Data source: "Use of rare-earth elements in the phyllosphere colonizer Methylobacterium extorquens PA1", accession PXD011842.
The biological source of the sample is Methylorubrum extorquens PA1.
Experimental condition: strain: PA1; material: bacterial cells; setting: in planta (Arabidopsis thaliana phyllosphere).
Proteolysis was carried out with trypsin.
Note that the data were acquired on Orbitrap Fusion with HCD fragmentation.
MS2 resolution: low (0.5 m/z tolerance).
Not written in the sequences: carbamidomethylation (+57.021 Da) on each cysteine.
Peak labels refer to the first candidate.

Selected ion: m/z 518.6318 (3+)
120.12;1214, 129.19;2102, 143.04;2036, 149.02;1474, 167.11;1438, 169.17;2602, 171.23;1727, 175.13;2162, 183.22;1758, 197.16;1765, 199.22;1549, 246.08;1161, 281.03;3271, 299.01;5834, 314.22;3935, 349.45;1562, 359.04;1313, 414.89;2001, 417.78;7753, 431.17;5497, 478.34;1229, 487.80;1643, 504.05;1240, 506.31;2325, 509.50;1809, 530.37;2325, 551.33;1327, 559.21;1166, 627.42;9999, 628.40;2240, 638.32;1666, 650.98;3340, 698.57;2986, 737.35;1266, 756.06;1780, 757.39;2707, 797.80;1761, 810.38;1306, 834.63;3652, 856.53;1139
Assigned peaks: 175.13 y1 +R | 431.17 y4 +AQG | 530.37 y5 +V | 627.42 y6 +P | 314.22 y6^2+ | 698.57 y7 +A | 199.22 b2 +VV | 757.39 b7 | 856.53 b8 +V | 171.23 a2 | 628.40 y6 isotope
Suggested sequence: VVYQGPLVAPVAQGR (99%)
Modified residues: none
Molecular formula: C71H116N20O19
Calculated monoisotopic mass: 1552.8726 Da
Residues whose order the peaks leave open: Y3-L7, A12-G14